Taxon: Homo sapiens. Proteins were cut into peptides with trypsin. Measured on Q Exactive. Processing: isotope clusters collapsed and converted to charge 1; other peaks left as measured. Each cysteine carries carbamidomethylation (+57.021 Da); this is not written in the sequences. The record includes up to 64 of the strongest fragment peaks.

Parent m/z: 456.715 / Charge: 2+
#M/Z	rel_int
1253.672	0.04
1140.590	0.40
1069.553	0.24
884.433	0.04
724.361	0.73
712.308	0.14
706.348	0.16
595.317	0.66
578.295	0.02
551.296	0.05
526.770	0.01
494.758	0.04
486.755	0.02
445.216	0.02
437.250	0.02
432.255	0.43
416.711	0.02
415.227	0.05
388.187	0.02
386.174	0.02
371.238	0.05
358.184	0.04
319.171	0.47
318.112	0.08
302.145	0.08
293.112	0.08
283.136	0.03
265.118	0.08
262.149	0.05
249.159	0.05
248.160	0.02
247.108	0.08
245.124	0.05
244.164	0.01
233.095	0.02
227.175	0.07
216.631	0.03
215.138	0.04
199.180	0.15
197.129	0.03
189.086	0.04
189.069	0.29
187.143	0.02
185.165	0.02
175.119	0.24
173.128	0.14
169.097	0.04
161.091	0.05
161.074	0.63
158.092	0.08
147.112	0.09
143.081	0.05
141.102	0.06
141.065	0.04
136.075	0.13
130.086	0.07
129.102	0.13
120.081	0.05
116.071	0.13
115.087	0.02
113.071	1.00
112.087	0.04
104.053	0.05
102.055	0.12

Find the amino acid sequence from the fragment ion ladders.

Precursor m/z = 456.715, charge = 2+, neutral mass = 911.415 Da.

y ladder as read from the C-terminus, with water plus a proton (19.018) as the base:
y1 175.119: +156.101 = R
y2 262.149: +87.030 = S
y3 319.171: +57.022 = G
y4 432.255: +113.084 = L/I
y5 595.317: +163.062 = Y
y6 724.361: +129.044 = E
The whole peptide (MH+) lies 188.06 above the last y ion, matching a mass that would fit G + M, or S + T

b series | from N-terminus | start H+ (1.007):
b2 189.069: +188.062 = a mass that would fit G + M, or S + T
b3 318.112: +129.043 = E

The steps fix [188.062]EYLGSR, where a mass stands for residues that they leave open. Mass does not tell L from I, so L stands for either.

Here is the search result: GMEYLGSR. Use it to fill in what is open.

GM weighs 188.062, for the gap of 188.062.
Total: 911.417 Da calculated, 911.415 Da from the precursor.

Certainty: 0.99
Marked peaks:
175.12	y1
262.15	y2
319.17	y3
432.26	y4
216.63	y4^2+
595.32	y5
724.36	y6
189.07	b2
318.11	b3
158.09	y1-17
245.12	y2-17
302.15	y3-17
415.23	y4-17
578.30	y5-17
706.35	y6-18
161.07	a2
265.12	int EY-28
293.11	int EY
102.06	imm. E
104.05	imm. M
112.09	imm. R-17
136.08	imm. Y